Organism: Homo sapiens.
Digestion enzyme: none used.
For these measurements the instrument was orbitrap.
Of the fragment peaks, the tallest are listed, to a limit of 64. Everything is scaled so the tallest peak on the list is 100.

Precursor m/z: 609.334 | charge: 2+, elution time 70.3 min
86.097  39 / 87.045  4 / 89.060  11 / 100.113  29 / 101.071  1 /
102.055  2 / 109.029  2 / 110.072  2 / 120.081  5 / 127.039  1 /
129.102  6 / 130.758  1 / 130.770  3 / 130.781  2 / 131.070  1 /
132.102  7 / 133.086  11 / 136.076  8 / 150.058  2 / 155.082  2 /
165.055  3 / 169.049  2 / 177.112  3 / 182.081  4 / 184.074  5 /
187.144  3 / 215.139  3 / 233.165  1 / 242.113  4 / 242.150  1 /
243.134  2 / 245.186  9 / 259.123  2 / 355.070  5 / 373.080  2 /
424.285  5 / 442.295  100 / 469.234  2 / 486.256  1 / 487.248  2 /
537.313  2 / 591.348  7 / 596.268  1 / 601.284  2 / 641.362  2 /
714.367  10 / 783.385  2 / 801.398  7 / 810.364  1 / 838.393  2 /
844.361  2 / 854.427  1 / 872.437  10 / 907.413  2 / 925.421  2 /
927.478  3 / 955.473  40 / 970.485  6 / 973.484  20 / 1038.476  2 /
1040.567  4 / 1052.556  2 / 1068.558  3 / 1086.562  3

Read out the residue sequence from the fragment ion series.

From precursor m/z 609.334 and charge 2+, the neutral mass comes to 1216.653 Da.

b fragments, read from the N-terminus, starting with one proton (1.007):
b 486.256: +485.249 = a stretch that the mass alone does not identify
b 601.284: +115.028 = D
b 714.367: +113.083 = L/I
b 801.398: +87.031 = S
b 872.437: +71.039 = A
b 973.484: +101.047 = T
b 1086.562: +113.078 = L/I
Delta mass, final b ion to full peptide (MH+ minus water): 113.09 = L/I

Reading, N- to C-terminus: [gap 485.249]DLSATLL (unresolved stretches are given as masses). L = Leu or Ile.

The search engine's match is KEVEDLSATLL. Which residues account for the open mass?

KEVE weighs 485.249, for the gap of 485.249.
Calculated mass 1216.655 Da; observed 1216.653 Da.

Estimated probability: 99%
Assigned peaks: 955.47 b9-18, 86.10 L/I immonium, 973.48 b9, 714.37 b6, 872.44 b8, 245.19 y2, 801.40 b7, 132.10 y1, 1068.56 b10-18, 1086.56 b10, 783.39 b7-18, 487.25 b9^2, 102.06 E immonium, 601.28 b5, 469.23 b4-17, 486.26 b4, 854.43 b8-18